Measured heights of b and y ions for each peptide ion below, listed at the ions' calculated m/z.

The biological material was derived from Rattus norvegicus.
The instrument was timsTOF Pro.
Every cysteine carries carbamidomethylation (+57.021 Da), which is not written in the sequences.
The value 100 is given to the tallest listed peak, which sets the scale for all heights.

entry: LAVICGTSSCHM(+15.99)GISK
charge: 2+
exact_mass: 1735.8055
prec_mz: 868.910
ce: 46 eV
mz: [1453.623, 1340.539, 1186.534, 1180.509, 1022.439, 802.413, 614.333, 557.312, 551.286, 404.250, 397.281, 284.197, 234.145]
intensity: [15, 34, 29, 25, 60, 22, 48, 53, 52, 43, 48, 64, 100]
label: ["y13", "y12", "b11", "y11", "y9", "b8", "b6", "b5", "y5", "y4", "b4", "b3", "y2"]

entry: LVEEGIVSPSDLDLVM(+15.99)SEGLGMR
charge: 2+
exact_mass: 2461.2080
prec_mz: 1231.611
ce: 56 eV
mz: [1635.772, 1223.576, 995.465, 827.451, 740.419, 641.350, 533.286, 528.266, 471.245, 363.181]
intensity: [27, 42, 23, 22, 100, 26, 16, 59, 36, 33]
label: ["y15", "y11", "y9", "b8", "b7", "b6", "y5", "b5", "b4", "y3"]

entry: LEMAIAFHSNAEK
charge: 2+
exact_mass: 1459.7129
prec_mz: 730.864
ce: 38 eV
mz: [1314.615, 1218.594, 1087.553, 1016.516, 913.460, 903.432, 832.395, 776.401, 685.326, 558.296, 548.267, 445.212, 374.174, 243.134]
intensity: [22, 63, 20, 41, 45, 45, 21, 100, 41, 67, 47, 45, 62, 63]
label: ["b12", "y11", "y10", "y9", "b8", "y8", "y7", "b7", "y6", "b5", "y5", "b4", "b3", "b2"]

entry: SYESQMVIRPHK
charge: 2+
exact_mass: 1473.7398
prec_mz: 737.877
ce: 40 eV
mz: [1224.652, 1095.609, 1094.530, 880.519, 825.345, 749.478, 726.276, 650.410, 537.326, 380.145, 284.172]
intensity: [21, 25, 16, 66, 25, 100, 54, 30, 36, 34, 35]
label: ["y10", "y9", "b9", "y7", "b7", "y6", "b6", "y5", "y4", "b3", "y2"]

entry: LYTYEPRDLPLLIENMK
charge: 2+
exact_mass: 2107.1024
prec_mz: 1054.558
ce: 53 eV
mz: [1474.794, 1361.710, 1248.626, 1151.573, 860.491, 747.407, 634.323, 521.239, 392.196]
intensity: [13, 16, 4, 9, 48, 89, 100, 25, 21]
label: ["b12", "b11", "b10", "b9", "y7", "y6", "y5", "y4", "y3"]

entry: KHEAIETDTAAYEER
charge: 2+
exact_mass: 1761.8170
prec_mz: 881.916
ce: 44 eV
mz: [1368.628, 1297.591, 1184.507, 839.389, 809.415, 667.305, 596.267, 579.325, 466.241, 395.204, 304.162, 266.161]
intensity: [59, 76, 42, 48, 69, 24, 12, 59, 30, 60, 100, 79]
label: ["y12", "y11", "y10", "y7", "b7", "y5", "y4", "b5", "b4", "b3", "y2", "b2"]

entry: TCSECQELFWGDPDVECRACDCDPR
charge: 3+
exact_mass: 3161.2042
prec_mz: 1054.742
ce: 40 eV
mz: [1407.554, 1155.445, 1134.467, 1077.925, 1049.425, 1004.391, 911.351, 895.292, 766.249, 638.191, 547.229]
intensity: [88, 11, 99, 29, 76, 100, 100, 43, 66, 25, 89]
label: ["y22^2", "b9", "y18^2", "y17^2", "y8", "y16^2", "y15^2", "b7", "b6", "b5", "y4"]

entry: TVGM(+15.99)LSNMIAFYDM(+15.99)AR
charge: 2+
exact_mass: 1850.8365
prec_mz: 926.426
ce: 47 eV
mz: [1334.587, 1002.471, 963.464, 889.387, 850.380, 719.339, 518.264, 405.180]
intensity: [86, 69, 66, 68, 38, 47, 53, 100]
label: ["y11", "y8", "b9", "y7", "b8", "b7", "b5", "b4"]

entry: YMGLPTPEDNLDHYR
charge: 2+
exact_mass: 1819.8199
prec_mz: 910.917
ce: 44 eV
mz: [1526.723, 1356.618, 1346.593, 1259.565, 1158.517, 1118.482, 1061.465, 1004.439, 932.422, 889.412, 817.395, 760.370, 703.352, 663.317, 590.268, 562.269, 475.241, 465.217, 352.133, 338.182, 295.111]
intensity: [12, 19, 17, 4, 55, 23, 10, 28, 9, 9, 35, 32, 24, 16, 64, 19, 46, 100, 55, 78, 60]
label: ["y13", "y11", "b12", "y10", "y9", "b10", "y8", "b9", "y7", "b8", "y6", "b7", "y5", "b6", "y4", "b5", "y3", "b4", "b3", "y2", "b2"]

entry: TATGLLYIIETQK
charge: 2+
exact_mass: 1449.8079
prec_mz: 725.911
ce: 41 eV
mz: [1278.730, 1177.683, 1120.661, 1007.577, 894.493, 833.477, 731.430, 720.393, 618.346, 557.329, 505.262, 444.245, 376.219, 331.161, 274.140]
intensity: [30, 32, 34, 53, 26, 66, 100, 24, 51, 50, 49, 49, 41, 62, 30]
label: ["y11", "y10", "y9", "y8", "y7", "b8", "y6", "b7", "y5", "b6", "y4", "b5", "y3", "b4", "b3"]

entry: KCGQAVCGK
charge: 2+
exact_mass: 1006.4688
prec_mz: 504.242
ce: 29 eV
mz: [879.381, 804.349, 719.350, 644.318, 545.250, 534.270, 463.233, 364.165]
intensity: [42, 75, 83, 22, 100, 42, 60, 73]
label: ["y8", "b7", "y7", "b6", "b5", "y5", "y4", "y3"]

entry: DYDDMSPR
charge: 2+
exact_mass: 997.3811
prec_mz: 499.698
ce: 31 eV
mz: [720.298, 605.271, 509.151, 490.244, 394.124, 359.204, 279.098]
intensity: [92, 16, 25, 100, 22, 24, 50]
label: ["y6", "y5", "b4", "y4", "b3", "y3", "b2"]

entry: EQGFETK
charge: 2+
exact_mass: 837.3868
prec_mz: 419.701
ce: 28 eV
mz: [709.352, 591.241, 581.293, 524.271, 462.198, 377.203, 248.160]
intensity: [34, 20, 100, 23, 4, 68, 24]
label: ["y6", "b5", "y5", "y4", "b4", "y3", "y2"]